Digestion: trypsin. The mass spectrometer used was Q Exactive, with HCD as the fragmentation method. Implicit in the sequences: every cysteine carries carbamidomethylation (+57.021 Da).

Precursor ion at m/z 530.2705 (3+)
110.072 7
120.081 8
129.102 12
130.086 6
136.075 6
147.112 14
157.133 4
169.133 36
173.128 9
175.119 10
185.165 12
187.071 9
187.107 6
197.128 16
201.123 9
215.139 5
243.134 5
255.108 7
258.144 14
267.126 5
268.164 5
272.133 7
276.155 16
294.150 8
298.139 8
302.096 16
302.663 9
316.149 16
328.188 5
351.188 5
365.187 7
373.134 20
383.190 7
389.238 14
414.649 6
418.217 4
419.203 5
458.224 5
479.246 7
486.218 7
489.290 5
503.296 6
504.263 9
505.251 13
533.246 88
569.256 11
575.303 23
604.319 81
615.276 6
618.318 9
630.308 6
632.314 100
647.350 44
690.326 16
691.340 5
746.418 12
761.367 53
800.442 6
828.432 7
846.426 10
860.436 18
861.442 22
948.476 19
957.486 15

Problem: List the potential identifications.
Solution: DRFNVPVADADIEK
ID confidence: very high, 99%
Alternative assignments: n/a

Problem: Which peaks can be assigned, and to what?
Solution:
Imm-F: 120.081
y1-H2O: 129.102
y1-NH3: 130.086
y1: 147.112
int(VP-CO): 169.133
int(AD): 187.071
int(VP): 197.128
int(IE-CO): 215.139
int(IE): 243.134
b2-NH3: 255.108
y2-H2O: 258.144
b4++: 267.126
int(PVA): 268.164
b2: 272.133
y2: 276.155
int(DAD): 302.096
b6++: 365.187
int(ADAD): 373.134
int(PVAD): 383.190
y3: 389.238
int(RFN): 418.217
b3: 419.203
y9++: 479.246
y4: 504.263
a4: 505.251
b4: 533.246
int(PVADAD): 569.256
y5: 575.303
a5: 604.319
b5: 632.314
y6: 690.326
y7: 761.367
a7: 800.442
b7: 828.432
y8: 860.436
y9: 957.486